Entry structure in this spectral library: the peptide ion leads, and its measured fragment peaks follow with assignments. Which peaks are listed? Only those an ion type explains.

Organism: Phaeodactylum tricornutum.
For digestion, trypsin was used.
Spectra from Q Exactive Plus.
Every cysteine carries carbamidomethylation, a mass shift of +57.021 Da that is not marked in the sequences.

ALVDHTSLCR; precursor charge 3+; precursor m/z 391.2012
[
86.097 = 999 <immonium L/I>
88.040 = 28 <immonium D>
110.071 = 357 <immonium H>
112.087 = 33 <immonium R-NH3>
133.043 = 37 <immonium C(cam)>
157.133 = 399 <a2>
158.092 = 36 <y1-NH3>
175.119 = 126 <y1>
185.128 = 84 <b2>
201.123 = 21 <internal SL>
225.096 = 32 <internal DH-CO>
239.113 = 20 <internal HT>
253.092 = 92 <internal DH>
318.121 = 37 <y2-NH3>
352.160 = 42 <internal VDH>
378.183 = 128 <y6-H2O++>
387.188 = 114 <y6++>
435.696 = 91 <y7-H2O++>
444.702 = 66 <y7++>
448.233 = 33 <y3>
485.229 = 53 <y8-H2O++>
494.236 = 47 <y8++>
535.264 = 119 <y4>
550.773 = 24 <y9++>
618.304 = 30 <y5-H2O>
636.310 = 221 <y5>
773.369 = 43 <y6>
888.395 = 30 <y7>
]
Reliability: very strong, 99%

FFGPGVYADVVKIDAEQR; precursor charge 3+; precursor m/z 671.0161
[
175.118 = 540 <y1>
212.102 = 256 <internal GPG>
254.148 = 228 <internal PGV>
267.148 = 999 <a2>
295.143 = 172 <b2>
303.177 = 295 <y2>
311.170 = 174 <internal GPGV>
503.253 = 364 <y4>
618.280 = 304 <y5>
703.865 = 318 <y12++>
731.366 = 427 <y6>
753.388 = 129 <y13++>
781.906 = 165 <y14++>
830.440 = 193 <y15++>
858.944 = 254 <y16++>
859.454 = 725 <y7>
958.523 = 420 <y8>
1057.586 = 139 <y9>
1172.625 = 303 <y10>
1243.654 = 287 <y11>
1406.719 = 369 <y12>
]
Reliability: very strong, 99%

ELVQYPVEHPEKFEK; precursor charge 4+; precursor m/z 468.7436
[
129.102 = 545 <y1-H2O>
130.086 = 225 <y1-NH3>
136.076 = 999 <immonium Y>
147.113 = 283 <y1>
215.139 = 241 <a2>
243.133 = 156 <b2>
258.143 = 77 <y2-H2O>
324.191 = 94 <b3-H2O>
326.170 = 99 <internal PVE>
341.218 = 89 <internal LVQ>
355.197 = 67 <internal PEK>
366.176 = 60 <internal VEH>
389.210 = 67 <y6++>
413.883 = 61 <y10+++>
423.223 = 63 <y3>
457.740 = 75 <y7++>
463.230 = 100 <internal PVEH>
502.266 = 59 <internal PEKF>
571.793 = 60 <y9++>
620.322 = 177 <y10++>
631.306 = 64 <internal PEKFE>
777.412 = 311 <y6>
]
Reliability: very strong, 99%

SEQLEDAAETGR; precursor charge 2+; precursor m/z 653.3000
[
158.091 = 37 <y1-NH3>
159.076 = 47 <internal TG>
175.118 = 125 <y1>
189.086 = 367 <a2>
199.071 = 57 <b2-H2O>
214.154 = 124 <internal QL-CO>
217.081 = 449 <b2>
232.140 = 88 <y2>
240.097 = 54 <internal EQ-H2O>
242.148 = 96 <internal QL>
258.108 = 61 <internal EQ>
317.144 = 37 <a3>
327.129 = 90 <b3-H2O>
333.187 = 256 <y3>
345.139 = 558 <b3>
353.181 = 52 <internal EQL-H2O>
371.192 = 45 <internal EQL>
458.223 = 108 <b4>
462.229 = 234 <y4>
533.266 = 339 <y5>
536.255 = 311 <y10-H2O++>
569.257 = 38 <b5-H2O>
604.303 = 528 <y6>
719.329 = 762 <y7>
830.357 = 107 <y8-H2O>
848.371 = 999 <y8>
961.455 = 695 <y9>
1071.508 = 46 <y10-H2O>
1072.490 = 151 <y10-NH3>
1089.513 = 174 <y10>
]
Reliability: very strong, 99%

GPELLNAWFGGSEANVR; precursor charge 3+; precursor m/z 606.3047
[
127.086 = 147 <a2>
155.080 = 225 <b2>
158.091 = 91 <y1-NH3>
159.090 = 895 <immonium W>
175.118 = 564 <y1>
227.101 = 92 <internal PE>
228.133 = 64 <internal LN>
284.122 = 221 <b3>
299.170 = 76 <internal LNA>
340.185 = 82 <internal PEL>
388.227 = 61 <y3>
459.264 = 445 <y4>
588.305 = 215 <y5>
675.336 = 211 <y6>
678.343 = 148 <b7-NH3>
695.367 = 70 <b7>
732.358 = 289 <y7>
771.368 = 89 <y8-H2O>
789.380 = 999 <y8>
881.452 = 67 <b8>
936.445 = 569 <y9>
]
Reliability: very strong, 99%

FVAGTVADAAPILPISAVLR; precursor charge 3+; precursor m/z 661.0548
[
175.118 = 82 <y1>
183.148 = 359 <internal PI-CO>
187.071 = 25 <internal AD>
201.123 = 18 <internal TV>
211.143 = 255 <internal PI>
212.102 = 20 <internal AGT-H2O>
219.148 = 173 <a2>
227.174 = 18 <internal IL>
230.113 = 18 <internal AGT>
240.133 = 19 <internal AAP>
247.143 = 84 <b2>
258.108 = 22 <internal ADA>
258.144 = 20 <internal GTV>
271.175 = 22 <y2-NH3>
286.140 = 17 <internal VAD>
288.201 = 21 <y2>
298.175 = 28 <internal PIS>
318.179 = 20 <b3>
324.227 = 62 <internal PIL>
329.145 = 20 <internal ADAA>
378.241 = 131 <y7++>
434.781 = 24 <y8++>
458.238 = 30 <b5-H2O>
458.306 = 34 <y4>
468.281 = 30 <internal PISAV>
476.249 = 16 <b5>
545.339 = 270 <y5>
557.309 = 45 <b6-H2O>
628.340 = 20 <b7-H2O>
658.423 = 101 <y6>
743.373 = 19 <b8-H2O>
755.474 = 999 <y7>
761.381 = 64 <b8>
814.407 = 50 <b9-H2O>
832.417 = 55 <b9>
868.561 = 166 <y8>
885.445 = 91 <b10-H2O>
903.454 = 106 <b10>
981.641 = 39 <y9>
1078.696 = 277 <y10>
1149.734 = 24 <y11>
]
Reliability: very strong, 99%